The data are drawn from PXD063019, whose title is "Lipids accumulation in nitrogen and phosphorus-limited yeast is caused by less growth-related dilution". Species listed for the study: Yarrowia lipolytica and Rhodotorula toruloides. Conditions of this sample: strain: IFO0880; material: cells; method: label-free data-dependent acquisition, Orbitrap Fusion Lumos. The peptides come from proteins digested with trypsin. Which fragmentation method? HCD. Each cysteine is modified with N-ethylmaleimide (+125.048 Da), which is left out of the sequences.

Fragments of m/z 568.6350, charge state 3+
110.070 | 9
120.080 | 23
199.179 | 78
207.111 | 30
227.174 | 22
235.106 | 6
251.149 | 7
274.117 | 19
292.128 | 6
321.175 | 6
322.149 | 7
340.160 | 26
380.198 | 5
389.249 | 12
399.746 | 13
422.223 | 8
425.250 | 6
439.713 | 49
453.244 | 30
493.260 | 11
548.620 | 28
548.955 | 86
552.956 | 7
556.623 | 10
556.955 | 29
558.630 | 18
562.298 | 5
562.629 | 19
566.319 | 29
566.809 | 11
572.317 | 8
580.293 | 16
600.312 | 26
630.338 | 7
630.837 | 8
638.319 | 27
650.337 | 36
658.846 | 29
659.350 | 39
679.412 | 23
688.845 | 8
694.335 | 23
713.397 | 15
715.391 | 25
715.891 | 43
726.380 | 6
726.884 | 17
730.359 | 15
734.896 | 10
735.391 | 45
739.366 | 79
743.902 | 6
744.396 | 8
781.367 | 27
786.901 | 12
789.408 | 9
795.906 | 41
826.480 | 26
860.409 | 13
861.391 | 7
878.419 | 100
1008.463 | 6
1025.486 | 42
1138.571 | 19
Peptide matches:
1) IITTHLFPSNSATSSK (high, 99%)
PTMs: none
Error: -3.4 ppm
Explained intensity: 54%
Cleavages seen: 13 of 15
Matched peaks: 321.18 is y3, 422.22 is y4, 493.26 is y5, 580.29 is y6, 694.34 is y7, 781.37 is y8, 878.42 is y9, 439.71 is y9^2+, 1025.49 is y10, 1138.57 is y11, 638.32 is y12^2+, 688.85 is y13^2+, 739.37 is y14^2+, 795.91 is y15^2+, 227.17 is b2, 679.41 is b6, 826.48 is b7, 860.41 is y9-H2O, 861.39 is y9-NH3, 1008.46 is y10-NH3, 730.36 is y14-H2O^2+, 786.90 is y15-H2O^2+, 199.18 is a2, 562.63 is p-H2O^3+, 251.15 is internal-HL, 322.15 is internal-TTH-H2O, 340.16 is internal-TTH, 453.24 is internal-ITTH, 110.07 is imm H, 120.08 is imm F